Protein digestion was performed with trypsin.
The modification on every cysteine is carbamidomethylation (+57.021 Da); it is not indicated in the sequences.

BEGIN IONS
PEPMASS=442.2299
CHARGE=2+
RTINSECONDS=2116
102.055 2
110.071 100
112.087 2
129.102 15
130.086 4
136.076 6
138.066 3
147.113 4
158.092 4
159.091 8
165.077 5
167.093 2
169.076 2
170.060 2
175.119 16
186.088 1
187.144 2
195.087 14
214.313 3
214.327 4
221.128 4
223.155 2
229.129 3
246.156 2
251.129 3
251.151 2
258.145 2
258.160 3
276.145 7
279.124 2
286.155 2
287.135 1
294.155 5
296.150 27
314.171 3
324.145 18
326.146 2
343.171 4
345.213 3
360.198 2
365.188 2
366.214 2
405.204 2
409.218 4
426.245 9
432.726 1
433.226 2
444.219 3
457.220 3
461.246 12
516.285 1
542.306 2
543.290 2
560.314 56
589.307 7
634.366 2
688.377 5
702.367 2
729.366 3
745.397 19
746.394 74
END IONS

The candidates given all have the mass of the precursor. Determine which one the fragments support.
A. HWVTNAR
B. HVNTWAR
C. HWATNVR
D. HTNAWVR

The peptide is HWVTNAR (A).

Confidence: confident, 99%
Fragment annotation: 110.071 [H immonium], 746.394 [y6], 560.314 [y5], 296.150 [a2], 324.145 [b2], 175.119 [y1], 461.246 [y4], 159.091 [W immonium], 343.171 [y3-17], 158.092 [y1-17], 444.219 [y4-17], 729.366 [y6-17], 258.160 [internal WV-28], 229.129 [y2-17], 542.306 [y5-18], 246.156 [y2], 112.087 [R-17 immonium], 433.226 [p-18(2+)], 543.290 [y5-17], 365.188 [y6-17(2+)], 405.204 [b3-18], 360.198 [y3], 286.155 [internal WV], 287.135 [internal TNA], 186.088 [internal NA]